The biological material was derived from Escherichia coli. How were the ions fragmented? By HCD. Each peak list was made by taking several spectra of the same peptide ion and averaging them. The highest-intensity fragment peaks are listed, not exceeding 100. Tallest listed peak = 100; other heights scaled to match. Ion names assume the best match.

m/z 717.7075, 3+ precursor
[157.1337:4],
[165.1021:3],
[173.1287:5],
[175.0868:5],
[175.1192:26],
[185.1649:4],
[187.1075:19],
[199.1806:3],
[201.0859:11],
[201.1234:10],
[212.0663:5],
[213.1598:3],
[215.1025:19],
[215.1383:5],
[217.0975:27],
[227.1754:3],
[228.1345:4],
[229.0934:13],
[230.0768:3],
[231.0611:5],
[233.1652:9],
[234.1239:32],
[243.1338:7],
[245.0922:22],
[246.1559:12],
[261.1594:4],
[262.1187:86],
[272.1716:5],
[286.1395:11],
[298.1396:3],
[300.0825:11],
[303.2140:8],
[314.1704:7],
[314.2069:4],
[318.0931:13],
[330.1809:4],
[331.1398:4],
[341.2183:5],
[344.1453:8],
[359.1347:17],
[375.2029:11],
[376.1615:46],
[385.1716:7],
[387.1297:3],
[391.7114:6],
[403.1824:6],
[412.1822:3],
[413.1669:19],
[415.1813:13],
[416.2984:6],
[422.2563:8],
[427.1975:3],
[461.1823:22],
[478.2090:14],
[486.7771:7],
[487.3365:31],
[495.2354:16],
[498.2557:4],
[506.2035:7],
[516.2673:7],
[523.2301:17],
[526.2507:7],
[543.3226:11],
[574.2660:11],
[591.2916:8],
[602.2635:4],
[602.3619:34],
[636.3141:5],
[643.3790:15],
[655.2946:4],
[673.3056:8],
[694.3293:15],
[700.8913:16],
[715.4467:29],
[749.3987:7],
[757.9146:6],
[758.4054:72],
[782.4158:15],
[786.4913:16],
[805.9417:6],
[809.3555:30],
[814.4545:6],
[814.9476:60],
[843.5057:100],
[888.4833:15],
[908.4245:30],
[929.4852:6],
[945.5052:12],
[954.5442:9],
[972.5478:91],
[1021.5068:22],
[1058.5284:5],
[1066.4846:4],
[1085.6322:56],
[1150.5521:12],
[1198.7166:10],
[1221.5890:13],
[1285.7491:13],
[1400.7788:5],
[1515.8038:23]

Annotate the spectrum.
y1 175.1192, y2 303.2140, y3 416.2984, y4 487.3365, y5 602.3619, y6 715.4467, y7 786.4913, y8 843.5057, y8 2+ 422.2563, y9 972.5478, y9 2+ 486.7771, y10 1085.6322, y10 2+ 543.3226, y11 1198.7166, y12 1285.7491, y12 2+ 643.3790, y13 1400.7788, y13 2+ 700.8913, y14 1515.8038, y14 2+ 758.4054, y15 2+ 814.9476, y16 2+ 888.4833, y17 2+ 945.5052, b2 262.1187, b3 376.1615, b4 523.2301, b5 636.3141, b9 1066.4846, y9-H2O 954.5442, y14-H2O 2+ 749.3987, y15-H2O 2+ 805.9417, b2-NH3 245.0922, b3-NH3 359.1347, b4-NH3 506.2035, a2 234.1239, a4 495.2354, int SL-CO 173.1287, int LL-CO 199.1806, int SL 201.1234, int LE-CO 215.1383, int LL 227.1754, int NN 229.0934, int N(deam)D 231.0611, int FI-CO 233.1652, int LE 243.1338, int FI 261.1594, int N(deam)DS-H2O 300.0825, int SLL 314.2069, int N(deam)DS 318.0931, int IN(deam)D 344.1453, int NFI 375.2029

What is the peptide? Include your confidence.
{"FNNFIN(deam)DSLLEGAIDALKR": "very strong, 99%"}

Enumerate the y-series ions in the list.
y1, y2, y3, y4, y5, y6, y7, y8, y9, y10, y11, y12, y13, y14, y15, y16 and y17.